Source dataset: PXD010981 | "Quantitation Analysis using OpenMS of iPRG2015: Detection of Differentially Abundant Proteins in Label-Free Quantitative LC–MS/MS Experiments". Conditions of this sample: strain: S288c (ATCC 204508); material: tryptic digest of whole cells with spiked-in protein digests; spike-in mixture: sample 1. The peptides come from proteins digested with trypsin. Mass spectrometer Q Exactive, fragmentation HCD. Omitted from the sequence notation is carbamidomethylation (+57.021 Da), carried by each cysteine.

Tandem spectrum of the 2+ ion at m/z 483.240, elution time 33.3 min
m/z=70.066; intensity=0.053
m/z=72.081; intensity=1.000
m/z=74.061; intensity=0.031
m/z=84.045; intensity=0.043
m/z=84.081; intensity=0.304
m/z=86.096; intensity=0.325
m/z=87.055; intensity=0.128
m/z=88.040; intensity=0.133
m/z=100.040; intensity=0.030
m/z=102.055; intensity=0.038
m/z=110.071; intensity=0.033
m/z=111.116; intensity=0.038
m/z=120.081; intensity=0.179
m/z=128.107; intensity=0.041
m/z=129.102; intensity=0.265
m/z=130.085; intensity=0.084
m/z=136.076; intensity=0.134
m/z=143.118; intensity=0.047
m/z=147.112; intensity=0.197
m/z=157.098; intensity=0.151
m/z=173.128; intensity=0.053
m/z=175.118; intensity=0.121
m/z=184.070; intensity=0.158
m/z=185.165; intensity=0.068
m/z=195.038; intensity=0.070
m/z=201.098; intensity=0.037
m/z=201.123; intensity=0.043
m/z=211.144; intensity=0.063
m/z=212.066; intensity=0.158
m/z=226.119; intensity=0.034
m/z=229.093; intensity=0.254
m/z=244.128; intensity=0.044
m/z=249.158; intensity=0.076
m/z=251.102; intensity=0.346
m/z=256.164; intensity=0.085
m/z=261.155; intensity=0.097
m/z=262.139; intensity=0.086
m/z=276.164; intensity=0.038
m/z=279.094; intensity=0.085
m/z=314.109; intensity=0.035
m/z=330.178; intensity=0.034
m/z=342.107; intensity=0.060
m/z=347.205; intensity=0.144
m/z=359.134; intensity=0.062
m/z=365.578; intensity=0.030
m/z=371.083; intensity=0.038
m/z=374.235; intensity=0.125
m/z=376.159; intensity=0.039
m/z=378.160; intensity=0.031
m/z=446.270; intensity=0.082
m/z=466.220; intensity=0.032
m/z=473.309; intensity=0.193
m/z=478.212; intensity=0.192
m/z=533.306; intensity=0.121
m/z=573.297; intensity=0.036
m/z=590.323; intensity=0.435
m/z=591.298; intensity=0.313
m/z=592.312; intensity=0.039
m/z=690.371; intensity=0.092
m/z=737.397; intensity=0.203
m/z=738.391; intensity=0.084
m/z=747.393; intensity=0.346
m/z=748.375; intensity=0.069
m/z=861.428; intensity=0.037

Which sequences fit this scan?
NNFGSVATR, 0.90

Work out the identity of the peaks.
y1 at 175.118; y2 at 276.164; y3 at 347.205; y4 at 446.270; y5 at 533.306; y6 at 590.323; y7 at 737.397; b2 at 229.093; b3 at 376.159; y3-NH3 at 330.178; y6-NH3 at 573.297; b2-NH3 at 212.066; b3-NH3 at 359.134; a1 at 87.055; a2 at 201.098; internal GSV-H2O at 226.119; internal GSV at 244.128; Imm-V at 72.081; Imm-T at 74.061; Imm-F at 120.081